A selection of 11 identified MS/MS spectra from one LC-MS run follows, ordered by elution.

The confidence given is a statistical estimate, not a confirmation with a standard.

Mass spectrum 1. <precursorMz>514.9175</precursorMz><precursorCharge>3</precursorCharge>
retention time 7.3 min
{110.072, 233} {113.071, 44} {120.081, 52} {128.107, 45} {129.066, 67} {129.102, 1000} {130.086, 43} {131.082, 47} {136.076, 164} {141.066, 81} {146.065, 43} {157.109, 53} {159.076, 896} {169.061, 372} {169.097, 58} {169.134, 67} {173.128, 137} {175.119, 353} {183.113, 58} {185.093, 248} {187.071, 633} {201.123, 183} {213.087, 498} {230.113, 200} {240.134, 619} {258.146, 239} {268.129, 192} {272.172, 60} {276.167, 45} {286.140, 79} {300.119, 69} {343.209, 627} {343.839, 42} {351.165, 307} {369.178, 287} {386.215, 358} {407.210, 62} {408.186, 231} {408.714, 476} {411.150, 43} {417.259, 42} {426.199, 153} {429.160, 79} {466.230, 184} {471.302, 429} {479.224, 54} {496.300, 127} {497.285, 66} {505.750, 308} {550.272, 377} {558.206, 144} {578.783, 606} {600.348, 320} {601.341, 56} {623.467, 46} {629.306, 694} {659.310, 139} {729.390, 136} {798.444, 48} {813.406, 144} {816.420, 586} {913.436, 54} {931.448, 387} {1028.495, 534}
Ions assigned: 159.076: a2; 629.306: y12^2; 187.071: b2; 343.209: y3; 578.783: y11^2; 816.420: y7; 1028.495: y9; 213.087: int PD; 408.714: y7^2; 471.302: y4; 931.448: y8; 550.272: y10^2; 169.061: b2-18; 175.119: y1; 600.348: y5; 505.750: y9-18^2; 369.178: b4-18; 185.093: int PD-28; 258.146: a3; 230.113: int TGA; 268.129: b3-18; 466.230: y8^2; 201.123: int VT; 426.199: b5-18; 558.206: int PDSEE; 173.128: int VT-28; 729.390: y6; 286.140: b3; 429.160: int PDSE; 300.119: int PDS; 129.066: int GA; 183.113: int VT-18; 169.097: int AP; 913.436: y8-18; 157.109: y1-18
Peptide: EGVTGAPDSEEKPAR (confident)
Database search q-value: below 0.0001
Protein match: Transporter (MXAN_3744, Q1D5Z7)

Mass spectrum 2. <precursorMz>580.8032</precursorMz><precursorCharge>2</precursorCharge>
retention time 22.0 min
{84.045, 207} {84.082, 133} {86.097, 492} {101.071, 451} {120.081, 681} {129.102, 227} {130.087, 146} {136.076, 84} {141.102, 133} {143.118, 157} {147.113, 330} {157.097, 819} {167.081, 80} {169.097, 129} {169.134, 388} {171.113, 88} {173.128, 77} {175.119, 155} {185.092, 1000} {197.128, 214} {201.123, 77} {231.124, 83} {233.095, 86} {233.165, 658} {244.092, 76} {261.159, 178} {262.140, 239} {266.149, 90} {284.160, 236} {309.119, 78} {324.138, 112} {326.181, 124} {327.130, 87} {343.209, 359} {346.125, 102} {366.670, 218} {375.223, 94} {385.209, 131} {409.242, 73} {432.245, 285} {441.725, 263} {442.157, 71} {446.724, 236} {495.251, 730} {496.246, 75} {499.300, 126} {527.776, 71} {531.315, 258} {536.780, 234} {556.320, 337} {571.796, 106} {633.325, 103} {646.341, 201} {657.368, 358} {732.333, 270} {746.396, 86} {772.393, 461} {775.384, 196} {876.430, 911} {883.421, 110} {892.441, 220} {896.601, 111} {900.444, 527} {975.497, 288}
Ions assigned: 120.081: immonium F; 233.165: a2; 86.097: immonium L/I; 772.393: y8; 101.071: immonium Q; 343.209: y3; 657.368: y7; 556.320: y6; 441.725: y9-18^2; 84.045: immonium Q-17; 261.159: b2; 175.119: y1; 499.300: y5; 326.181: y3-17; 883.421: y9-17; 571.796: parent-18^2
Peptide: FLQDTGGVPAR (probable)
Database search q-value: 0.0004
Protein match: Chemotaxis MotB protein (MXAN_7037, Q1CWS3)

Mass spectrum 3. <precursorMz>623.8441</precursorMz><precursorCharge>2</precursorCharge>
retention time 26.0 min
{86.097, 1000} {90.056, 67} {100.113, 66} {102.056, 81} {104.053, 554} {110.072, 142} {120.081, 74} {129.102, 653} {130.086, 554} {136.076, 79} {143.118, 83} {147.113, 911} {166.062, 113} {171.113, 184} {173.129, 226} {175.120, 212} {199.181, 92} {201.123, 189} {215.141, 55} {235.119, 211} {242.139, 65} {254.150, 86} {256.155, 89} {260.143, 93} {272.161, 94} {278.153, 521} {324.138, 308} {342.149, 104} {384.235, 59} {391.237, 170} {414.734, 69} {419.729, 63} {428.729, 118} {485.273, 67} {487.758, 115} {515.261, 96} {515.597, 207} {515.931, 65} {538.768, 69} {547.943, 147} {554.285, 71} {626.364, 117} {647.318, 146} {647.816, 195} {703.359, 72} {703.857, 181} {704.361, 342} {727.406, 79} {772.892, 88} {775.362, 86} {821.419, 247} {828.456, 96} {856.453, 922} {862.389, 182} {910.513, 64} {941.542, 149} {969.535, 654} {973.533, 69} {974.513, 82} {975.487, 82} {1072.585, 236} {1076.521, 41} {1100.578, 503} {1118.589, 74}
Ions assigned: 86.097: immonium L/I; 856.453: b7; 147.113: y1; 969.535: b8; 129.102: y1-18; 104.053: immonium M; 130.086: y1-17; 278.153: y2; 1100.578: b9; 1072.585: a9; 391.237: y3; 941.542: a8; 428.729: b7^2; 626.364: b5; 828.456: a7; 260.143: y2-18; 102.056: immonium E; 727.406: b6; 485.273: b8^2; 419.729: b7-18^2; 384.235: b3
Peptide: INRLETELMK (confident)
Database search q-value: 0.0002
Protein match: Peptidase, M16 (Pitrilysin) family (MXAN_1623, Q1DBU8)

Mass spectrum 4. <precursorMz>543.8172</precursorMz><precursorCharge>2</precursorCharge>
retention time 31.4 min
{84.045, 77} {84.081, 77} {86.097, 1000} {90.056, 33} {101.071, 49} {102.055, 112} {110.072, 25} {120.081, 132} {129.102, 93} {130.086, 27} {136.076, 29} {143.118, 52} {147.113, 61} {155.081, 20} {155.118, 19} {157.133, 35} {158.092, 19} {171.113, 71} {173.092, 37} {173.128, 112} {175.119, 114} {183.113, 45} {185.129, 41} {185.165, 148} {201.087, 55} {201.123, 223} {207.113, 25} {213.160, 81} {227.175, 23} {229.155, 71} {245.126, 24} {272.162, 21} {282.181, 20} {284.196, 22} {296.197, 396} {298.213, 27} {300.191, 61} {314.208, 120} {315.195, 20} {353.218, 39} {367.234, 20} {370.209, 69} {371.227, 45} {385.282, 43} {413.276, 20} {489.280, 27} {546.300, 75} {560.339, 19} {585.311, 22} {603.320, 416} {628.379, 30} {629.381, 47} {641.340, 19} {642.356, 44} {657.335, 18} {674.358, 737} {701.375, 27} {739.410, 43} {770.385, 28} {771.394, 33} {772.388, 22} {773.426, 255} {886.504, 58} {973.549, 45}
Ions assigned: 86.097: immonium L/I; 674.358: y8; 603.320: y7; 296.197: b3-18; 773.426: y9; 201.123: b2; 185.165: int LV-28; 314.208: b3; 175.119: y1; 173.128: a2; 213.160: int LV; 546.300: y6; 171.113: int VA; 300.191: int SLV; 886.504: y10; 143.118: int VA-28; 183.113: b2-18; 371.227: int SLVA; 973.549: y11; 385.282: a4; 489.280: y5; 245.126: y2-17; 284.196: int LVA; 585.311: y7-18; 282.181: int SLV-18; 413.276: b4; 158.092: y1-17; 657.335: y8-17
Peptide: LSLVAGGGGLSR (confident)
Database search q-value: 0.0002
Protein match: HPr kinase/phosphorylase (hprK, Q1CY36)

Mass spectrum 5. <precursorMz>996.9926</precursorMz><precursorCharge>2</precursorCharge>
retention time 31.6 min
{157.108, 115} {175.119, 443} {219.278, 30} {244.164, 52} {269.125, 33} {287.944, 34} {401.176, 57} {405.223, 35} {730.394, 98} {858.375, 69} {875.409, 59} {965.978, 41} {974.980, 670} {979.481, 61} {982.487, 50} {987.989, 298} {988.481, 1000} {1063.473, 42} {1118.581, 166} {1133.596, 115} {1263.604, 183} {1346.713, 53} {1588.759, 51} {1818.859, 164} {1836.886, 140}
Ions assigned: 988.481: parent-17^2; 175.119: y1; 987.989: parent-18^2; 1263.604: y12; 1118.581: b10; 1818.859: b17; 1836.886: y17; 157.108: y1-18; 730.394: b6; 858.375: y8-17; 875.409: y8; 401.176: y3-17; 1588.759: y15; 1063.473: y10; 405.223: b3
Peptide: RTFPVEVTSTPMTGANER (probable)
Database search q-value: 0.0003
Protein match: Lipoprotein (MXAN_7332, Q1CVX8)

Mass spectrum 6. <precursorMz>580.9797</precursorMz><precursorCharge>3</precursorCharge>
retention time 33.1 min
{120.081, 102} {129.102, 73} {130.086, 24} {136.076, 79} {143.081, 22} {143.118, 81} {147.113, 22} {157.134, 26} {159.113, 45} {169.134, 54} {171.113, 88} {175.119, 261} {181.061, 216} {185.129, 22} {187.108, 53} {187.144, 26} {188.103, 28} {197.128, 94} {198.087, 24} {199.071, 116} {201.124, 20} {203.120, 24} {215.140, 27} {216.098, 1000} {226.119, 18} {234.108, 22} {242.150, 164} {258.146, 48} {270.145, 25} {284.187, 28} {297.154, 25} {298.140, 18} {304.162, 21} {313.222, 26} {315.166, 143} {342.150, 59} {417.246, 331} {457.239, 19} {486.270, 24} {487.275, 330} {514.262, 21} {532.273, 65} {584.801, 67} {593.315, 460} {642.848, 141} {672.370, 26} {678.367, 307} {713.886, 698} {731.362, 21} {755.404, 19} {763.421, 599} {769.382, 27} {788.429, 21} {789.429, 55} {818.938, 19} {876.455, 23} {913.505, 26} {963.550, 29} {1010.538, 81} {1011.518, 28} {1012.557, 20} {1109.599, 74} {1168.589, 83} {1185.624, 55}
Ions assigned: 216.098: b2; 713.886: y13^2; 763.421: y14^2; 593.315: y10^2; 417.246: y3; 487.275: y8^2; 678.367: y12^2; 175.119: y1; 242.150: int VAA; 315.166: b3; 642.848: y11^2; 199.071: b2-17; 197.128: int VP; 171.113: int VA; 1168.589: y10-17; 143.118: int VA-28; 584.801: y10-17^2; 532.273: y4; 1185.624: y10; 169.134: int VP-28; 188.103: a2; 215.140: int TL; 157.134: int LA-28; 187.144: int TL-28; 297.154: b3-18; 198.087: b2-18; 185.129: int LA; 143.081: int AA; 514.262: y4-18; 304.162: y2; 457.239: b5; 818.938: y15-17^2; 298.140: b3-17
Peptide: SQVAAVPDTLARDLER (confident)
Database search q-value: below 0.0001
Protein match: Lipoprotein (MXAN_7039, Q1CWS1)

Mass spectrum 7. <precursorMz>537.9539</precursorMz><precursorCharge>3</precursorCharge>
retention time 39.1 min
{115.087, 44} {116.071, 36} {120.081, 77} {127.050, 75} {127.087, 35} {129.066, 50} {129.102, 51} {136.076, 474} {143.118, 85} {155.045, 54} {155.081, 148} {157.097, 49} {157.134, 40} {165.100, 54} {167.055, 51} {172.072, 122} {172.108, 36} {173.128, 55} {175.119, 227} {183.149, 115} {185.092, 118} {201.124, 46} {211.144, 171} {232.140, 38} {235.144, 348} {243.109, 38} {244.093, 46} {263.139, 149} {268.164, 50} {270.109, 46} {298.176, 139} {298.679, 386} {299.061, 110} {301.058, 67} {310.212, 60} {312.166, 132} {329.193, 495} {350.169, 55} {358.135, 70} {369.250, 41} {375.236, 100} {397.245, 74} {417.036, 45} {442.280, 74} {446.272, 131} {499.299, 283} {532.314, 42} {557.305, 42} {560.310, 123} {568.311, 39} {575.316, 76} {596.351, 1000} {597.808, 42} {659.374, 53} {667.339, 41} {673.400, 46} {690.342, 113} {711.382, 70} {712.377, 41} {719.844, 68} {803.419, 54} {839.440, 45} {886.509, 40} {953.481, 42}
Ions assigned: 596.351: y6; 329.193: y3; 136.076: immonium Y; 298.679: y6^2; 235.144: a2; 499.299: y5; 175.119: y1; 211.144: int PL; 263.139: b2; 155.081: int PG; 298.176: int SPL; 312.166: y3-17; 560.310: b5; 172.072: int NG; 185.092: int SP; 183.149: int PL-28; 442.280: y4; 397.245: int VSPL; 358.135: int NGAD; 711.382: y7; 310.212: int PLV; 350.169: b3; 165.100: y3^2; 659.374: b6; 129.066: int GA; 268.164: int PGL; 157.097: int SP-28; 270.109: int DPG; 244.093: int GAD; 839.440: y9; 532.314: a5; 953.481: y10; 232.140: y2; 243.109: int NGA; 127.087: int PG-28
Peptide: YVSPLVNGADPGLPGR (confident)
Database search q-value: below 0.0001
Protein match: Pectinacetylesterase (MXAN_5485, Q1D145)

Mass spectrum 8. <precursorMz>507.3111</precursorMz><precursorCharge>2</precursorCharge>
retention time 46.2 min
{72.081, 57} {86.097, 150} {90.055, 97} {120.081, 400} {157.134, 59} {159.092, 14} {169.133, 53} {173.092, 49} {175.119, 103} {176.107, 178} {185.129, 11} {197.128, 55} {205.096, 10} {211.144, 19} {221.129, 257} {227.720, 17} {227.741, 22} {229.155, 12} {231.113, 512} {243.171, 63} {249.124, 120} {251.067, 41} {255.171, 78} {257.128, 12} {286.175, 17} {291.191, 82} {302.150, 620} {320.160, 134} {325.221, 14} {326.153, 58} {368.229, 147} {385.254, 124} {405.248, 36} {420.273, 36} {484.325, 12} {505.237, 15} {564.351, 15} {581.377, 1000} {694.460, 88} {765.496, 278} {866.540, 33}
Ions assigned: 581.377: y5; 302.150: b3-18; 231.113: b2-18; 120.081: immonium F; 765.496: y7; 221.129: a2; 86.097: immonium L/I; 368.229: y3-17; 320.160: b3; 385.254: y3; 249.124: b2; 175.119: y1; 694.460: y6; 291.191: y5^2; 157.134: int AL-28; 72.081: immonium V; 197.128: int PV; 169.133: int PV-28; 173.092: int TA; 866.540: y8; 211.144: int LP; 286.175: int TAL; 564.351: y5-17; 484.325: y4; 185.129: int AL
Peptide: FTALPVPIR (confident)
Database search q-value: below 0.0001
Protein match: OmpA domain protein (MXAN_2090, Q1DAK4)

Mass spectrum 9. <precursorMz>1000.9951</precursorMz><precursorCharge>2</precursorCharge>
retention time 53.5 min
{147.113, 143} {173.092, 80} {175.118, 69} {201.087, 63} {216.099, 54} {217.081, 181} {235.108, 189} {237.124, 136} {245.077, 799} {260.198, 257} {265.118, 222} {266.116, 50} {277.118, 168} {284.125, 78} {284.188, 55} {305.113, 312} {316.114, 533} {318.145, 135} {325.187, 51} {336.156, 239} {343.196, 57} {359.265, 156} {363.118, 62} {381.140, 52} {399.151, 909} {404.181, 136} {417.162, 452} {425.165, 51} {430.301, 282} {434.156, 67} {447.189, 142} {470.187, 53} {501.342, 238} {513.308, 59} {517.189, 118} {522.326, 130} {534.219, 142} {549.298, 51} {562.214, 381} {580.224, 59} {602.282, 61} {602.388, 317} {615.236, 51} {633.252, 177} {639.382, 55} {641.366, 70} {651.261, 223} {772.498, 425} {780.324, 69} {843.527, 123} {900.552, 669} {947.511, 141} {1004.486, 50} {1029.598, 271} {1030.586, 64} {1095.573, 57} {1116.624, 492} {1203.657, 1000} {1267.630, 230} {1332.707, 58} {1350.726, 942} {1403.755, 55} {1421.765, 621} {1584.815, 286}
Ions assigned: 1203.657: y13; 1350.726: y14; 399.151: b4-18; 245.077: b2; 900.552: y10; 1421.765: y15; 316.114: b3; 1116.624: y12; 417.162: b4; 772.498: y8; 562.214: b5-18; 602.388: y6; 1584.815: y16; 430.301: y4; 1029.598: y11; 260.198: y2; 336.156: int ATY; 501.342: y5; 651.261: b6; 265.118: int TY; 235.108: int YA; 217.081: a2; 633.252: b6-18; 359.265: y3; 147.113: y1; 237.124: int TY-28; 318.145: int ATY-18; 843.527: y9; 173.092: int AT; 780.324: b7-18; 201.087: int EA; 580.224: b5; 1332.707: y14-18; 343.196: int AGLT; 1403.755: y15-18
Peptide: DEATYAFSSEGAGLTAAVLK (confident)
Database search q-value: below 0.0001
Protein match: Membrane protein insertase YidC (yidC, Q1CVG1)

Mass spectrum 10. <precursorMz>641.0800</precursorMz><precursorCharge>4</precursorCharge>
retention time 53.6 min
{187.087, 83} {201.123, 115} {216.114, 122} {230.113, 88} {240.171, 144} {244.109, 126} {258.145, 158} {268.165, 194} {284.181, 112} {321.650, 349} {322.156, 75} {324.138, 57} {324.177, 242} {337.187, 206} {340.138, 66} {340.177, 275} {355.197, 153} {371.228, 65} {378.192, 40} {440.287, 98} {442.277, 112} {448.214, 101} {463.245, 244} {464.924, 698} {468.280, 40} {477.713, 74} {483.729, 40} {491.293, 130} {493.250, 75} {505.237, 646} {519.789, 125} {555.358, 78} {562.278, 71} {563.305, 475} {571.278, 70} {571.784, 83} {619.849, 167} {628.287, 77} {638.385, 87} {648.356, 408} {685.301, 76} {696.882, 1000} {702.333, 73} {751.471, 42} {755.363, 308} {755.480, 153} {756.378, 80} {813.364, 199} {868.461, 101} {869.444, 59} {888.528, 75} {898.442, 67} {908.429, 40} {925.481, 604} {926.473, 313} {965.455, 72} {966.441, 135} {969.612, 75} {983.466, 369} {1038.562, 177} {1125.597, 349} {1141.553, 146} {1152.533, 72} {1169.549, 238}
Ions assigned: 696.882: y14^2; 464.924: y14^3; 505.237: y5; 925.481: y9; 563.305: y11^2; 648.356: y13^2; 983.466: b10; 321.650: y6^2; 1125.597: y11; 463.245: y9^2; 1169.549: b11; 813.364: b8; 268.165: int PGI; 1038.562: y10; 619.849: y12^2; 258.145: int GIS; 355.197: int PGIS; 1141.553: a11; 966.441: b10-17; 244.109: int GW; 519.789: y10^2; 216.114: int GW-28; 201.123: int IS; 448.214: y4; 868.461: y8; 628.287: b6; 685.301: b7; 965.455: b10-18; 371.228: int GISL; 483.729: b10-17^2; 378.192: y7^2; 908.429: b9-18; 468.280: int PGISL
Peptide: GNTAFHGQIGWPGISLGLLHGGSER (confident)
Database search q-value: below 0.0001
Protein match: Outer membrane protein beta-barrel domain-containing protein (MXAN_5716, Q1D0G9)

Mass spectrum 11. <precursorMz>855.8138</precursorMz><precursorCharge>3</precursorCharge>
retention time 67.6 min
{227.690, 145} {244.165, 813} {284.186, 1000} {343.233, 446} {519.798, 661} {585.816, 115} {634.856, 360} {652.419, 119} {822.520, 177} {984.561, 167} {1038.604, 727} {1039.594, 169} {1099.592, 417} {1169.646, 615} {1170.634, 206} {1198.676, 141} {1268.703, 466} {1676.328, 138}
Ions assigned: 244.165: y2; 1038.604: b10; 519.798: b10^2; 1169.646: b11; 1268.703: b12; 343.233: y3; 1099.592: y11; 634.856: b12^2; 822.520: b8; 984.561: y10; 1198.676: y12; 652.419: b6
Peptide: RPLSVVGLTDMVVVDSGDAVLVVPK (probable)
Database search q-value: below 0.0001
Protein match: mannose-1-phosphate guanylyltransferase (MXAN_6501, Q1CY99)

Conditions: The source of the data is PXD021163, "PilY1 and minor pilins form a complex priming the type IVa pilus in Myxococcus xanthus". This one is from Myxococcus xanthus DK 1622. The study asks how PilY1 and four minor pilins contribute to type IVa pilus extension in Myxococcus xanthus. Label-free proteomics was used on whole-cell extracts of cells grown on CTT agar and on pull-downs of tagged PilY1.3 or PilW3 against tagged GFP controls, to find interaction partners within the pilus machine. Conditions of this sample: strain: DK1622 derivative. Digestion enzyme: trypsin. Which instrument? Q Exactive.